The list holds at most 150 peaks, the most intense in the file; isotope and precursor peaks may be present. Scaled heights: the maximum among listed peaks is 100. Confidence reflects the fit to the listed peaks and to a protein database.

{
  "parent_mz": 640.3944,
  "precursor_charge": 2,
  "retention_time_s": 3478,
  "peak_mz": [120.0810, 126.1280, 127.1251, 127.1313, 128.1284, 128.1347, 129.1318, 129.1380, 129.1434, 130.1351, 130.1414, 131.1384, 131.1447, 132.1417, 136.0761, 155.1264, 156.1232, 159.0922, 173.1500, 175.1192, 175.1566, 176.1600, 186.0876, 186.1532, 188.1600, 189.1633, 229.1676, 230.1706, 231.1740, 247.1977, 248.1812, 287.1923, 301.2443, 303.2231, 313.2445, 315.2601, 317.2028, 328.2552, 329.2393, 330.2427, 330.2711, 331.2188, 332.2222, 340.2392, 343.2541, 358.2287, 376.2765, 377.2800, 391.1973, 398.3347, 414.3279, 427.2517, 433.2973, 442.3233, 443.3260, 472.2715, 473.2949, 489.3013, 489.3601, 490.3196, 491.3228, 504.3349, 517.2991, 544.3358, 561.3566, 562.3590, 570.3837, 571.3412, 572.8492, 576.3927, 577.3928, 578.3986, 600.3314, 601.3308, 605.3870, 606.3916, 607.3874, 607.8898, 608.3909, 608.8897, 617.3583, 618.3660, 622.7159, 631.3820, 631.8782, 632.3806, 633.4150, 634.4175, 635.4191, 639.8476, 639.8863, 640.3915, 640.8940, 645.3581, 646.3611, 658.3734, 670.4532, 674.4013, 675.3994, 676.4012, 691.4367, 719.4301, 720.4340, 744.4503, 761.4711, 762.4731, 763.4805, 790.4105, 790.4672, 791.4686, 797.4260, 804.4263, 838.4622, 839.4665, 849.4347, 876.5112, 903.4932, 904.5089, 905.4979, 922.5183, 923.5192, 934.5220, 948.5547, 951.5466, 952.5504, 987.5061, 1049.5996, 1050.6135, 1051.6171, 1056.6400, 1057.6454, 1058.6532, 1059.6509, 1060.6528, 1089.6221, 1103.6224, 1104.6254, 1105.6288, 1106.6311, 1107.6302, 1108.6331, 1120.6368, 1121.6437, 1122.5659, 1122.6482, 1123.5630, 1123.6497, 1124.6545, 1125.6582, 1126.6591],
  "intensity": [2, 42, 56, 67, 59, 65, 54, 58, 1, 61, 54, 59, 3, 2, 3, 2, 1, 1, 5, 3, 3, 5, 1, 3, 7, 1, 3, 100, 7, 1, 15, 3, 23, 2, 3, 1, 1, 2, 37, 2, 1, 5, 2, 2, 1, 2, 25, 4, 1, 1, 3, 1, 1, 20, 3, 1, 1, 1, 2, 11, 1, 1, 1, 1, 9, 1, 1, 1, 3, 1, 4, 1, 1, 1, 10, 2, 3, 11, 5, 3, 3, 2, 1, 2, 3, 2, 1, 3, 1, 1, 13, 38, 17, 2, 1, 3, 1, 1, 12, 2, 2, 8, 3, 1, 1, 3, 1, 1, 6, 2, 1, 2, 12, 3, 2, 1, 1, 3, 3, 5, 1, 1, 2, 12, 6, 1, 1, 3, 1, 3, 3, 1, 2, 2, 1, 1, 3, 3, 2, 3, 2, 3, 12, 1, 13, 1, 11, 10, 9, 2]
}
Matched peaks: 376.2765: y1 +K[TMT6plex], 490.3196: y2 +N, 561.3566: y3 +A, 675.3994: y4 +N, 838.4622: y5 +Y, 951.5466: y6 +L, 329.2393: b1 +[TMT6plex]-V, 442.3233: b2 +L, 605.3870: b3 +Y, 719.4301: b4 +N, 790.4672: b5 +A, 904.5089: b6 +N, 473.2949: y2-NH3, 544.3358: y3-NH3, 658.3734: y4-NH3, 934.5220: y6-NH3, 301.2443: a1, 414.3279: a2, 577.3928: a3, 691.4367: a4, 762.4731: a5, 876.5112: a6, 631.3820: precursor-H2O++, 631.8782: precursor-NH3++, 640.3915: precursor++, 186.0876: internal NA, 391.1973: internal LYN, 136.0761: imm. Y, 230.1706: cleaved tag, 126.1280: reporter ion, 127.1251: reporter ion, 127.1313: reporter ion, 128.1284: reporter ion, 128.1347: reporter ion, 129.1318: reporter ion, 129.1380: reporter ion, 129.1434: reporter ion, 130.1351: reporter ion, 130.1414: reporter ion, 131.1384: reporter ion, 131.1447: reporter ion, 132.1417: reporter ion iso1, 231.1740: cleaved tag iso1, 330.2427: b1 iso1, 377.2800: y1 iso1, 443.3260: b2 iso1, 491.3228: y2 iso1, 562.3590: y3 iso1, 578.3986: a3 iso1, 606.3916: b3 iso1, 632.3806: precursor-NH3++ iso1, 640.8940: precursor++ iso1, 676.4012: y4 iso1, 720.4340: b4 iso1, 763.4805: a5 iso1, 791.4686: b5 iso1, 839.4665: y5 iso1, 952.5504: y6 iso1
Best match: [TMT6plex]-VLYNANK[TMT6plex], 99%
Mass error: +3.2 ppm | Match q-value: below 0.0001 | Taxon: Mus musculus
Apparently also in the isolation window: [TMT6plex]-TWQGTVK[TMT6plex] (2+), giving 517.2991: b2, 576.3927: y3, 633.4150: y4, 645.3581: b3, 761.4711: y5

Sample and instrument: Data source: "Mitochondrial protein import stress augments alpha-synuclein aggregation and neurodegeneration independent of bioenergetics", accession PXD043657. The sample analysed here came from Mus musculus. Sample conditions: material: spinal cord, Triton X-100 insoluble fraction; extract: 0.5% Triton X-100 insoluble fraction. Proteins were digested with trypsin. MS instrument: Orbitrap Fusion Lumos.